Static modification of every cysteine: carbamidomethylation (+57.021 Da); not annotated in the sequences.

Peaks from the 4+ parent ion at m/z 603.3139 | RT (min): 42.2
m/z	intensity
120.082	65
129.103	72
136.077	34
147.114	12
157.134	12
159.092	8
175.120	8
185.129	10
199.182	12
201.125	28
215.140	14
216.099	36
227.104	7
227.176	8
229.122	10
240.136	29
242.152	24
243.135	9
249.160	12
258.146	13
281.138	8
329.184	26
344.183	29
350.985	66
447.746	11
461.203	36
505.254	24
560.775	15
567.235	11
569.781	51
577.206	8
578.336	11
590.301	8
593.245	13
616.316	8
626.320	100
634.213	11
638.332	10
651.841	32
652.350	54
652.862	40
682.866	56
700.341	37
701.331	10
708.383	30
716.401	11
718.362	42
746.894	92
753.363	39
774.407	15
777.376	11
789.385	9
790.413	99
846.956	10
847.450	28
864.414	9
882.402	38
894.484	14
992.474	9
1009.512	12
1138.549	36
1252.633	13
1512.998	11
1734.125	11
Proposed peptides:
1) EKPSFELSGALLEDTN[Deamidated]TFRGVV (good, 90%)
PTMs: deamidation on N16
Monoisotopic mass: 2409.2064 Da
Share of listed intensity explained: 53%
Backbone bonds with an ion: 9 of 21
Order taken from the database: E1-K2, P3-E6, G9-A10, T15-V22
Assigned peaks: F immonium 120.082; internal LS 201.125; internal EL-CO 215.140; internal SGA 216.099; b2-H2O 240.136; internal GAL 242.152; internal EL 243.135; b2 258.146; internal LSGA 329.184; y8 2+ 447.746; y9 2+ 505.254; y10-H2O 2+ 560.775; y10 2+ 569.781; y11 2+ 626.320; y12 2+ 682.866; b6-H2O 700.341; b6-NH3 701.331; b6 718.362; y14 2+ 746.894; y15 2+ 790.413; y16 2+ 846.956; y8 894.484; y9-NH3 992.474; y9 1009.512; y10 1138.549

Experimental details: The sample comes from Homo sapiens. Fragmentation = HCD.